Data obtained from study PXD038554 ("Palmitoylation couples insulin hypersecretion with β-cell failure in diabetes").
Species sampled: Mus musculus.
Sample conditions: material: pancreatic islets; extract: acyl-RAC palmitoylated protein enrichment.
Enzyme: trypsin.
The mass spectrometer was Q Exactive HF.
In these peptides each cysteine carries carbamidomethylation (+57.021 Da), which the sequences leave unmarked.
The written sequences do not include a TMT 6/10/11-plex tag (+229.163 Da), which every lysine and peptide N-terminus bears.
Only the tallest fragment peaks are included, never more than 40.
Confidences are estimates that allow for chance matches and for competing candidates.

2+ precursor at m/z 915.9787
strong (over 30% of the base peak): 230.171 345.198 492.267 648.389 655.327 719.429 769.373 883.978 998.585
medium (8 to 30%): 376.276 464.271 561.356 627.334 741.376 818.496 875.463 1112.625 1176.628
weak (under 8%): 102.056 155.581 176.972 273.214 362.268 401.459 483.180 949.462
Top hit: DFYNPM[+15.9949]VASGQK [0.99]
Modifications: oxidation on M6
Formula: C76[13C]8H129N17[15N]2O24S
Error: +2.2 ppm
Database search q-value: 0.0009
Species: Mus musculus
Neutral mass: 1829.943 Da
Residues whose order the peaks leave open: P5-M6, G10-Q11
Fragment annotation:
  883.978 prec-64^2
  230.171 whole tag
  345.198 b1
  998.585 y8-64
  769.373 b4
  492.267 b2
  655.327 b3
  719.429 y5
  648.389 y4
  376.276 y1
  561.356 y3
  627.334 a3
  464.271 a2
  741.376 a4
  1112.625 y9-64
  818.496 y6
  1176.628 y9
  949.462 b6-64